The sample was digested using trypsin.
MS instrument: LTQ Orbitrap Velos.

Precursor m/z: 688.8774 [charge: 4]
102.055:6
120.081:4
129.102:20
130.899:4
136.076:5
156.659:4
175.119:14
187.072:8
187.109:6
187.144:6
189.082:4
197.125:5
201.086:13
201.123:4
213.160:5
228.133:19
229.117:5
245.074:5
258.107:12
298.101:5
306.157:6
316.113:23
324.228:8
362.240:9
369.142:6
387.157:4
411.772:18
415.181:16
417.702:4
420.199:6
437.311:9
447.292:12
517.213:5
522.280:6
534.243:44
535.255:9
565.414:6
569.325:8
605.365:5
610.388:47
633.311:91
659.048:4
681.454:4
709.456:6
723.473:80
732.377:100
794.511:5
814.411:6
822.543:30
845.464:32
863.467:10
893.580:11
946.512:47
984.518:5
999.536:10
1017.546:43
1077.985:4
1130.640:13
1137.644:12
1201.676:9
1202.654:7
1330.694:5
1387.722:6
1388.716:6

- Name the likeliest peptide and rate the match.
  TGKPLLIVAEDVEGEALATLVVNNMR 0.99

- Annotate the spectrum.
  102.055 imm(E), 175.119 y1, 187.072 internal EG, 201.086 internal AE, 201.123 internal VE-28, 213.160 internal IV, 229.117 internal VE, 245.074 internal ED, 258.107 internal GEA, 298.101 internal AED-18, 306.157 y2, 316.113 internal AED, 324.228 internal PLL, 362.240 b7(2+), 411.772 b8(2+), 415.181 internal VAED, 420.199 y3, 437.311 internal PLLI, 447.292 b9(2+), 517.213 y4-17, 534.243 y4, 569.325 b11(2+), 610.388 b6, 633.311 y5, 723.473 b7, 732.377 y6, 822.543 b8, 845.464 y7, 893.580 b9, 946.512 y8, 999.536 y9-18, 1017.546 y9, 1130.640 y10, 1137.644 b11, 1201.676 y11, 1330.694 y12, 1387.722 y13, 1388.716 y13 13C

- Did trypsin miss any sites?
  Zero missed sites.